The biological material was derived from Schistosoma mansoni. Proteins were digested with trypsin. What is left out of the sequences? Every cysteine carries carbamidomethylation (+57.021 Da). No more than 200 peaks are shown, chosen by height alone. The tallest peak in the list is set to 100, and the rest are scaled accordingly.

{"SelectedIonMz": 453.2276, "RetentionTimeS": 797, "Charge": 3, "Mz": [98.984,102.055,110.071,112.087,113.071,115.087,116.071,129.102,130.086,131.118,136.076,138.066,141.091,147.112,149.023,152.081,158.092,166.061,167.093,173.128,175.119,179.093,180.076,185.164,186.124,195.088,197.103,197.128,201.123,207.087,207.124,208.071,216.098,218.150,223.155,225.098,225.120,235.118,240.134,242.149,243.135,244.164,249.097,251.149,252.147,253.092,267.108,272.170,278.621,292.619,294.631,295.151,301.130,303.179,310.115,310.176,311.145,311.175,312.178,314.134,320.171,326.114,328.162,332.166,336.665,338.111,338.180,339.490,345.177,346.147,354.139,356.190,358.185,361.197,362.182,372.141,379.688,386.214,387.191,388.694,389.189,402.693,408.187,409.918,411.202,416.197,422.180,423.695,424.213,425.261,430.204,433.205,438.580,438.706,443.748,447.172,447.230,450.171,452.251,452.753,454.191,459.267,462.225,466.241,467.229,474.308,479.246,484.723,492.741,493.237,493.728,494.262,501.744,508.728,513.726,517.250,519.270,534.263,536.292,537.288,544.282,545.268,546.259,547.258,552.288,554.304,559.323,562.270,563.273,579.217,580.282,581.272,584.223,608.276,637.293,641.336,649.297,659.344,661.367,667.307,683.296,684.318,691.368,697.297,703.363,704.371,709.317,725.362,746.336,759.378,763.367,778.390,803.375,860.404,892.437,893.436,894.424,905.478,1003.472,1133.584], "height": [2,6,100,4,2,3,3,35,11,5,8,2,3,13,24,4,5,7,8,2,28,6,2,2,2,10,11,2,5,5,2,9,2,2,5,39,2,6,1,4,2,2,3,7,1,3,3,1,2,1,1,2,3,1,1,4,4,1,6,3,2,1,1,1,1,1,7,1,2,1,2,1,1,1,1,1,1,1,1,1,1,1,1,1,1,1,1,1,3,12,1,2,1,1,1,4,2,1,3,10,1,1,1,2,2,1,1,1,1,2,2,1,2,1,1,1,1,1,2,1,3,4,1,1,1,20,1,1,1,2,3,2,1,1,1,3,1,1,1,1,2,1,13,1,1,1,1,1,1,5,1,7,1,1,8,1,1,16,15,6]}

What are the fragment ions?
imm(H) 110.071
b2 225.098
y1 175.119
y4 554.304
y8-NH3 1003.472
y5 691.368
y3 425.261
a2 197.103
y7 892.437
HL internal 251.149
b3 338.180
y6 778.390
imm(E) 102.055
y2 312.178
y9 1133.584
y1-NH3 158.092
HL-CO internal 223.155
b2-H2O 207.087
LQ internal 242.149
imm(R-NH3) 112.087
b5 580.282
HE-H2O internal 249.097
HE internal 267.108
y8-H2O²⁺ 501.744
EL internal 243.135
y2-NH3 295.151
prec-H2O³⁺ 447.230
y4-H2O 536.292
b3-H2O 320.171
b4 466.241
SHE internal 354.139
b5-H2O 562.270
a5 552.288
HELH internal 517.250
LQN internal 356.190
b7²⁺ 402.693
b5-H2O M+1 563.273
y7 M+1 893.436

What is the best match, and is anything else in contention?
SHLQNSHELHR
Estimated probability: 99%
Alternative assignments: nothing close

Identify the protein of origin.
DUF4773 domain-containing protein (G4V6V0), residues 367 to 377.

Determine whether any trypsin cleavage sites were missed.
Missed sites: 0.